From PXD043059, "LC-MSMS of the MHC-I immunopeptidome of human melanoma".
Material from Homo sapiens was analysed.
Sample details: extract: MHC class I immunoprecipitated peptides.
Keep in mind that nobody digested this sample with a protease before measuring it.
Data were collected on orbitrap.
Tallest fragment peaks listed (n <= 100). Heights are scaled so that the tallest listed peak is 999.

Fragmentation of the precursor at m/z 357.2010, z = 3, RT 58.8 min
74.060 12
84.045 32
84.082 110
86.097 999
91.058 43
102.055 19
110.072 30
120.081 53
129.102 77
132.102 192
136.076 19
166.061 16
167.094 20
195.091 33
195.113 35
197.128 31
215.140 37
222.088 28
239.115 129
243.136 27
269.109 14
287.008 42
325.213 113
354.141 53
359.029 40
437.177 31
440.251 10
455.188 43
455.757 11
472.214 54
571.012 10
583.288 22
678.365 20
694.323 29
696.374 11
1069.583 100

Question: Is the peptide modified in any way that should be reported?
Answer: No, none.

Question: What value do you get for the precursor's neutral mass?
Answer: 1068.581 Da. Working: subtract the proton mass 1.00728 from the m/z, then multiply by 3.

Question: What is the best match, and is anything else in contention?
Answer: THDTKIELL (confidence 0.99)

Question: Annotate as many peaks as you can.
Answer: 74.060 = a1 | 84.045 = E-H2O immonium | 84.082 = K-NH3 immonium | 86.097 = L/I immonium | 102.055 = E immonium | 110.072 = H immonium | 132.102 = y1 | 215.140 = internal IE-CO | 239.115 = b2 | 243.136 = internal IE | 354.141 = b3 | 437.177 = b4-H2O | 455.188 = b4 | 583.288 = b5 | 678.365 = b6-H2O | 696.374 = b6

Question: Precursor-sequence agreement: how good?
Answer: The calculated value is m/z 357.2011, and the resulting error is -0.3 ppm.

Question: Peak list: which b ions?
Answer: b2, b3, b4, b5 and b6.

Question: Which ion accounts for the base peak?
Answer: m/z 86.097, ion L/I immonium, the immonium ion of leucine or isoleucine.

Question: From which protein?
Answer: Cell division cycle 7-related protein kinase (CDC7, O00311), residues 203 to 211.